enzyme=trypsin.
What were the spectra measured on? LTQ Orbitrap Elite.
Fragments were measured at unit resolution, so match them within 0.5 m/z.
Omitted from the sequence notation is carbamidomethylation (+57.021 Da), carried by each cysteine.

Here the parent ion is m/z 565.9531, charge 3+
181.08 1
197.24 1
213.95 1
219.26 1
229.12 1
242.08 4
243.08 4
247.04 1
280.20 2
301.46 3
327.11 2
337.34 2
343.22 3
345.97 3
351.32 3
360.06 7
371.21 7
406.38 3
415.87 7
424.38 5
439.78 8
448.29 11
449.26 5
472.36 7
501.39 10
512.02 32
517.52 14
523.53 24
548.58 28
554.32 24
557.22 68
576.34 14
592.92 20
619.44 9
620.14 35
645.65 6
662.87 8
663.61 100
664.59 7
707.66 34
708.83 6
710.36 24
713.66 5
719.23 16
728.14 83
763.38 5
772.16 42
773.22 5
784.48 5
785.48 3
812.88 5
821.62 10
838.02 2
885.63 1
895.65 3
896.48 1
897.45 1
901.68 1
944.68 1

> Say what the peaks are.
406.38 [y4], 512.02 [y11²⁺], 576.34 [y12²⁺], 620.14 [y13²⁺], 663.61 [y14²⁺], 728.14 [y15²⁺], 784.48 [y16²⁺], 523.53 [y16³⁺], 812.88 [y17²⁺], 242.08 [b3], 371.21 [b4], 343.22 [a4], 719.23 [y15-H2O²⁺ or y15-NH3²⁺]

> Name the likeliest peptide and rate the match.
- AGLESSEGGGGPER[Label:13C(6)]PGAR[Label:13C(6)] (prob. 0.99)

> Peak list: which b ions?
b3 and b4.

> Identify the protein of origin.
Stearoyl-CoA desaturase 5 (SCD5, Q86SK9), residues 22 to 39.

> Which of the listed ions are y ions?
y4, y11, y12, y13, y14, y15, y16 and y17.

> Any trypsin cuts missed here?
No.